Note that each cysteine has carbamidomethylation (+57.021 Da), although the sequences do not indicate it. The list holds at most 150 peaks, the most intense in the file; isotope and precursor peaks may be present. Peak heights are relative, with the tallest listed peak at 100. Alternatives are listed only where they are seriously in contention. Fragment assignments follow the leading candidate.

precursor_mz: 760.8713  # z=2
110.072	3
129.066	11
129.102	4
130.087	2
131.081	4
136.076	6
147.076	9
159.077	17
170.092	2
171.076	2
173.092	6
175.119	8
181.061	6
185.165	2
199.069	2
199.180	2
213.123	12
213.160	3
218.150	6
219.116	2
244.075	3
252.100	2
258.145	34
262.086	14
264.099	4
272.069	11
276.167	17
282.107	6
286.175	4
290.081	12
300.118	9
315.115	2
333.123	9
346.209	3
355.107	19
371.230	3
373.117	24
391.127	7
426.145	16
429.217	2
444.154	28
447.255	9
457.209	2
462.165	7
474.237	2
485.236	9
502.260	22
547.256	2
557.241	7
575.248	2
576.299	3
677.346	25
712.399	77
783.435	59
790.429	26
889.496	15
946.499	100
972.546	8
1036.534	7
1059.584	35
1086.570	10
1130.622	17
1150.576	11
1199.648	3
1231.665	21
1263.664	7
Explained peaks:
- y1+, 175.12
- y2+, 276.17
- y4+, 502.26
- y6+, 712.40
- y7+, 783.44
- y8+, 946.50
- y9+, 1059.58
- y10+, 1130.62
- y11+, 1231.67
- b2+, 290.08
- b3+, 391.13
- b4+, 462.17
- b5+, 575.25
- y4-NH3+, 485.24
- b2-H2O+, 272.07
- b3-H2O+, 373.12
- b4-H2O+, 444.15
- b5-H2O+, 557.24
- a2+, 262.09
- a5+, 547.26
- int. TA, 173.09
- int. TAL, 286.18
- int. CTA-H2O, 315.12
- int. CTA, 333.12
- immonium Y, 136.08
Leading candidate: ECTALYAPLPETR
How sure: 99%
Alternatives: none
Monoisotopic mass: 1519.7341 Da; Precursor mass error: -4.0 ppm; Intensity explained: 61%; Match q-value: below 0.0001; Protein match: Siderophore-interacting protein (PWF71_01620, A0AAJ5VBW0); Residues: 142-154
Probably co-isolated: SAVLNM[Oxidation]VITETGAAK/2 at m/z 760.90, with b2+ 159.08, y2+ 218.15, b3+ 258.15, y4+ 346.21, b4+ 371.23, y5+ 447.26, y6+ 576.30, y7+ 677.35, y8+ 790.43, y9+ 889.50, y10+ 1036.53, y11+ 1150.58, y12+ 1263.66

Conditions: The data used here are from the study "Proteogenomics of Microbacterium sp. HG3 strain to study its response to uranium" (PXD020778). The sample material stems from Microbacterium sp. Sample conditions: strain: HG3. Proteins were digested with trypsin. The spectra were recorded on Q Exactive HF.